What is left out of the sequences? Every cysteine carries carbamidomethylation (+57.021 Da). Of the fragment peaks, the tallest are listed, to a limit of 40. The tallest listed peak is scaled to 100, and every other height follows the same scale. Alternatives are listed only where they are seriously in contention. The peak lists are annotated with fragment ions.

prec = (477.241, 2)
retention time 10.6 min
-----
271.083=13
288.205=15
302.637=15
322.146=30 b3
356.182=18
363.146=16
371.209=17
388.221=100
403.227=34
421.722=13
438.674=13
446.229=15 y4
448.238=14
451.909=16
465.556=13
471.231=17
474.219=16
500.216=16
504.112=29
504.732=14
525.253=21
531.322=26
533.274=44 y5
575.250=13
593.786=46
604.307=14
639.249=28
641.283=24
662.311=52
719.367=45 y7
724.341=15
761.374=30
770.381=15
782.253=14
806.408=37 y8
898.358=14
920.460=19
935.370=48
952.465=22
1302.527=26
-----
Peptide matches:
- FSSVSNANK (very strong, 99%)
Chemical formula: C40H64N12O15
Monoisotopic mass: 952.4614 Da
Share of listed intensity explained: 17%
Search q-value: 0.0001
Organism: Flavobacterium johnsoniae

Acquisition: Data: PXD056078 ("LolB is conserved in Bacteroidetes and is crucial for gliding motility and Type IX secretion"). The material is from Flavobacterium johnsoniae. The proteins underwent trypsin digestion. Instrument used: timsTOF Pro.